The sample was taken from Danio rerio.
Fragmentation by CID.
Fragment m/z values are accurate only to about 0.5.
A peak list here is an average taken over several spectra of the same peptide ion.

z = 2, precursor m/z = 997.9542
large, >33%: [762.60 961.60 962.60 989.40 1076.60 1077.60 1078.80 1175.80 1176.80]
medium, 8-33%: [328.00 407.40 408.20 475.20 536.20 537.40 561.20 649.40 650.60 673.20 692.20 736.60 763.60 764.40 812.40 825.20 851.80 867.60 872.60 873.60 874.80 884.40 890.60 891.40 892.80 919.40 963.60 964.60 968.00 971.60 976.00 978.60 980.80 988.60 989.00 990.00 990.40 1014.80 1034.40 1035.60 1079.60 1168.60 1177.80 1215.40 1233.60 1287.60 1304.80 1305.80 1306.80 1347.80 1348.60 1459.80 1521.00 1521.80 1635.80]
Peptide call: FPDDSEEVDAQLLEMTR (prob. 99%)
Chemical formula: C84H131N21O33S | Calculated monoisotopic mass: 1993.8939 Da | Bond coverage: 11 of 16
Fragment assignments:
y3: 407.40
y4: 536.20
y5: 649.40
y6: 762.60
y7: 890.60
y8: 961.60
y9: 1076.60
y10: 1175.80
y11: 1304.80
y13: 1521.00
y14: 1635.80
b4: 475.20
b8: 919.40
b9: 1034.40
b11: 1233.60
b13: 1459.80
y7-18: 872.60
y7-17: 873.60
b6-18: 673.20
precursor-18^2+: 989.40
y5 13C: 650.60
y6 13C: 763.60
y7 13C: 891.40
b9 13C: 1035.60
y9 13C: 1077.60
y10 13C: 1176.80
y11 13C: 1305.80
y13 13C: 1521.80